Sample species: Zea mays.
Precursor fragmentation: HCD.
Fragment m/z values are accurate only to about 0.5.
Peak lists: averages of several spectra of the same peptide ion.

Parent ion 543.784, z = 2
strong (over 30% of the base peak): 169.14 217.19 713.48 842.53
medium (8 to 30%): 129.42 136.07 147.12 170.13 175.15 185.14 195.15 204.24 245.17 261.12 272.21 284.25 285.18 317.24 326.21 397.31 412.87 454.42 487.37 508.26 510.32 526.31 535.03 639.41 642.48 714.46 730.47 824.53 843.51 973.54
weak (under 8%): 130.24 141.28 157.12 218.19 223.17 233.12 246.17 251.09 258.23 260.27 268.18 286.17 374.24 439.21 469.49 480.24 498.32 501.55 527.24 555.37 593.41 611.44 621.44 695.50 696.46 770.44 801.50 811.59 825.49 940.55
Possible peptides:
- LMEASTHIGK (99%)
PTMs: none | Molecular formula: C46H79N13O15S
Peak annotations:
147.12  y1
204.24  y2
217.19  a2
245.17  b2
317.24  y3
374.24  b3
454.42  y4
487.37  y9²⁺
535.03  precursor-H2O²⁺
555.37  y5
642.48  y6
695.50  y7-H2O
696.46  y7-NH3
713.48  y7
714.46  y7 iso1
770.44  b7
824.53  y8-H2O
842.53  y8
843.51  y8 iso1
940.55  b9
973.54  y9